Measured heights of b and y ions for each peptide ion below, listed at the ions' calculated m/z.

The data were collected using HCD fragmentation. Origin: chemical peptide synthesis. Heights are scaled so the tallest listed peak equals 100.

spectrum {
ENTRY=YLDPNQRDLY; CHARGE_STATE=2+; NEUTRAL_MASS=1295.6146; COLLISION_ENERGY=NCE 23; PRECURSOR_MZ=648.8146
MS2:
> 182.081 15.0 <y_1>
> 277.155 65.0 <b_2>
> 295.165 5.0 <y_2>
> 392.182 83.0 <b_3>
> 404.701 1.0 <y_6++>
> 444.222 2.0 <b_7++>
> 453.227 58.0 <y_7++>
> 501.736 17.0 <b_8++>
> 510.741 55.0 <y_8++>
> 558.278 62.0 <b_9++>
> 566.293 7.0 <y_4>
> 567.283 9.0 <y_9++>
> 603.277 1.0 <b_5>
> 694.352 4.0 <y_5>
> 731.336 2.0 <b_6>
> 808.395 4.0 <y_6>
> 887.437 3.0 <b_7>
> 905.448 100.0 <y_7>
> 1002.464 9.0 <b_8>
> 1020.474 86.0 <y_8>
> 1115.548 8.0 <b_9>
> 1133.559 5.0 <y_9>
}

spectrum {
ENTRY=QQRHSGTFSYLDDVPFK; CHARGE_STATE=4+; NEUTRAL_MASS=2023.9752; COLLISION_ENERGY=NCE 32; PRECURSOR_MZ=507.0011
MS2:
> 147.113 14.1 <y_1>
> 294.181 16.2 <y_2>
> 343.834 2.0 <b_9+++>
> 347.673 3.0 <b_6++>
> 391.234 100.0 <y_3>
> 398.196 12.1 <b_7++>
> 413.226 2.0 <b_3>
> 417.224 2.0 <y_7++>
> 471.731 19.2 <b_8++>
> 490.302 27.3 <y_4>
> 515.247 49.5 <b_9++>
> 550.284 4.0 <b_4>
> 596.778 14.1 <b_10++>
> 605.329 17.2 <y_5>
> 637.316 3.0 <b_5>
> 653.320 2.0 <b_11++>
> 694.338 2.0 <b_6>
> 710.834 3.0 <b_12++>
> 720.356 58.6 <y_6>
> 768.347 4.0 <b_13++>
> 795.386 4.0 <b_7>
> 833.440 14.1 <y_7>
> 942.454 2.0 <b_8>
> 1029.486 3.0 <b_9>
}

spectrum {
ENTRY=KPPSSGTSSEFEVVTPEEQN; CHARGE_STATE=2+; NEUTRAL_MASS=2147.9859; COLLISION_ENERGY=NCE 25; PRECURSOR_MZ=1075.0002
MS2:
> 133.061 2.0 <y_1>
> 226.155 2.0 <b_2>
> 261.119 9.0 <y_2>
> 390.162 5.0 <y_3>
> 519.205 1.0 <y_4>
> 616.257 100.0 <y_5>
> 655.341 2.0 <b_7>
> 667.317 3.0 <b_13++>
> 716.851 1.0 <b_14++>
> 717.305 52.0 <y_6>
> 767.375 4.0 <b_15++>
> 816.373 8.0 <y_7>
> 829.405 1.0 <b_9>
> 915.442 4.0 <y_8>
> 944.944 3.0 <b_18++>
> 958.448 3.0 <b_10>
> 1008.973 5.0 <b_19++>
> 1105.516 3.0 <b_11>
> 1234.559 9.0 <b_12>
> 1333.627 16.0 <b_13>
> 1432.695 41.0 <b_14>
> 1533.743 46.0 <b_15>
> 1759.839 2.0 <b_17>
> 1888.881 2.0 <b_18>
}

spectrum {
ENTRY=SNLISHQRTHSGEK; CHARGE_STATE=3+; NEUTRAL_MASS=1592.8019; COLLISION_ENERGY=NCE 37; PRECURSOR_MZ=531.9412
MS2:
> 147.113 33.0 <y_1>
> 202.082 100.0 <b_2>
> 276.155 6.0 <y_2>
> 315.166 23.0 <b_3>
> 333.177 18.0 <y_3>
> 420.209 26.0 <y_4>
> 540.271 24.0 <y_9++>
> 557.268 8.0 <y_5>
> 583.787 77.0 <y_10++>
> 631.323 10.0 <b_11++>
> 640.329 51.0 <y_11++>
> 696.871 21.0 <y_12++>
> 814.417 10.0 <y_7>
> 942.475 17.0 <y_8>
> 1166.566 8.0 <y_10>
}

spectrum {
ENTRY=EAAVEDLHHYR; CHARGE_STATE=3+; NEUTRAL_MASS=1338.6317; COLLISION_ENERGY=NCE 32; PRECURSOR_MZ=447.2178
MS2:
> 175.119 25.0 <y_1>
> 201.087 9.0 <b_2>
> 238.124 5.0 <y_3++>
> 272.124 2.0 <b_3>
> 306.654 55.0 <y_4++>
> 338.182 39.0 <y_2>
> 363.196 38.0 <y_5++>
> 420.709 35.0 <y_6++>
> 475.241 100.0 <y_3>
> 485.230 80.0 <y_7++>
> 534.765 41.0 <y_8++>
> 570.283 22.0 <y_9++>
> 605.802 2.0 <y_10++>
> 612.300 48.0 <y_4>
> 725.384 15.0 <y_5>
> 840.411 19.0 <y_6>
> 969.454 20.0 <y_7>
}

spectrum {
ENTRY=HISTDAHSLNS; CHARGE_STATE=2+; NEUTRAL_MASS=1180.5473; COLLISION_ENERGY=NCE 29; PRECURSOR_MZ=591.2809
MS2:
> 220.093 25.0 <y_2>
> 338.182 100.0 <b_3>
> 381.680 30.0 <b_7++>
> 420.209 9.0 <y_4>
> 425.196 98.0 <b_8++>
> 481.738 34.0 <b_9++>
> 538.760 90.0 <b_10++>
> 554.257 23.0 <b_5>
> 557.268 13.0 <y_5>
> 625.294 46.0 <b_6>
> 628.305 20.0 <y_6>
> 743.332 12.0 <y_7>
> 762.353 18.0 <b_7>
> 844.380 84.0 <y_8>
> 849.385 19.0 <b_8>
> 962.469 9.0 <b_9>
}

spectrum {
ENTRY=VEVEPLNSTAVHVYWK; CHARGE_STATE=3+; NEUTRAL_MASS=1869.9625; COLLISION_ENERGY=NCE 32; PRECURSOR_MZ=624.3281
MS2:
> 147.113 8.0 <y_1>
> 229.118 100.0 <b_2>
> 328.187 13.0 <b_3>
> 333.192 13.0 <y_2>
> 366.695 2.0 <y_5++>
> 457.229 4.0 <b_4>
> 496.255 18.0 <y_3>
> 502.272 3.0 <y_8++>
> 545.788 3.0 <y_9++>
> 595.324 12.0 <y_4>
> 602.809 13.0 <y_10++>
> 659.351 7.0 <y_11++>
> 707.878 80.0 <y_12++>
> 732.383 16.0 <y_5>
> 772.399 4.0 <y_13++>
> 821.933 5.0 <y_14++>
> 831.451 10.0 <y_6>
> 886.454 2.0 <y_15++>
> 902.488 11.0 <y_7>
> 1003.536 12.0 <y_8>
> 1090.568 13.0 <y_9>
> 1204.611 21.0 <y_10>
> 1317.695 5.0 <y_11>
> 1414.748 7.0 <y_12>
}

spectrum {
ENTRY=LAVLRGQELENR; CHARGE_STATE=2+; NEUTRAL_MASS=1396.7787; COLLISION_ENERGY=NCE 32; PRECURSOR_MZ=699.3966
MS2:
> 175.119 48.7 <y_1>
> 185.128 39.2 <b_2>
> 284.197 36.5 <b_3>
> 289.162 100.0 <y_2>
> 397.281 4.1 <b_4>
> 418.204 4.1 <y_3>
> 531.289 33.8 <y_4>
> 553.382 21.6 <b_5>
> 557.802 5.4 <y_9++>
> 607.336 9.5 <y_10++>
> 642.855 5.4 <y_11++>
> 660.331 12.2 <y_5>
> 738.462 12.2 <b_7>
> 788.390 5.4 <y_6>
> 845.411 63.5 <y_7>
> 867.505 41.9 <b_8>
> 1109.631 72.9 <b_10>
> 1223.674 23.0 <b_11>
}

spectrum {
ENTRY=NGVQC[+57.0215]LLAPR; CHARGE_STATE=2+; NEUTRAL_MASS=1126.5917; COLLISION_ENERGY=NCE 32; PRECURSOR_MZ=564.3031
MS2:
> 172.072 48.0 <b_2>
> 175.119 9.0 <y_1>
> 271.140 59.0 <b_3>
> 272.172 44.0 <y_2>
> 343.209 61.0 <y_3>
> 365.207 2.0 <y_6++>
> 399.199 5.0 <b_4>
> 429.237 4.0 <y_7++>
> 456.293 55.0 <y_4>
> 559.229 3.0 <b_5>
> 569.377 39.0 <y_5>
> 672.313 2.0 <b_6>
> 729.408 83.0 <y_6>
> 785.397 1.0 <b_7>
> 857.466 100.0 <y_7>
> 956.535 8.0 <y_8>
> 1013.556 4.0 <y_9>
}

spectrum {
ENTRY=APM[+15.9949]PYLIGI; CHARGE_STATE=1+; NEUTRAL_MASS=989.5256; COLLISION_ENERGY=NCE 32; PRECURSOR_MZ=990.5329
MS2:
> 169.097 7.0 <b_2>
> 189.123 3.0 <y_2>
> 302.207 7.0 <y_3>
> 316.133 46.0 <b_3>
> 413.185 9.0 <b_4>
> 415.292 11.0 <y_4>
> 576.249 51.0 <b_5>
> 675.408 76.0 <y_6>
> 689.333 100.0 <b_6>
> 802.417 57.0 <b_7>
> 822.443 3.0 <y_7>
> 859.438 10.0 <b_8>
> 919.496 7.0 <y_8>
}

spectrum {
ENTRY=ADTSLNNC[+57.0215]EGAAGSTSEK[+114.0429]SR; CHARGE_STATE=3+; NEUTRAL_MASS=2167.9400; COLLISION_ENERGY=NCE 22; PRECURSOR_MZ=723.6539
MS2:
> 175.119 2.0 <y_1>
> 187.071 10.0 <b_2>
> 262.151 3.0 <y_2>
> 288.119 10.0 <b_3>
> 375.151 5.0 <b_4>
> 411.209 5.0 <y_6++>
> 454.725 4.0 <y_7++>
> 483.236 16.0 <y_8++>
> 488.235 14.0 <b_5>
> 504.289 5.0 <y_3>
> 518.755 14.0 <y_9++>
> 582.784 7.0 <y_11++>
> 602.278 4.0 <b_6>
> 633.331 5.0 <y_4>
> 647.305 8.0 <y_12++>
> 716.321 6.0 <b_7>
> 720.363 16.0 <y_5>
> 727.320 15.0 <y_13++>
> 784.342 30.0 <y_14++>
> 821.411 11.0 <y_6>
> 841.363 100.0 <y_15++>
> 876.352 3.0 <b_8>
> 897.905 35.0 <y_16++>
> 908.443 6.0 <y_7>
> 941.421 47.0 <y_17++>
> 965.465 19.0 <y_8>
> 991.945 18.0 <y_18++>
> 1036.502 7.0 <y_9>
> 1049.459 4.0 <y_19++>
> 1133.453 5.0 <b_11>
}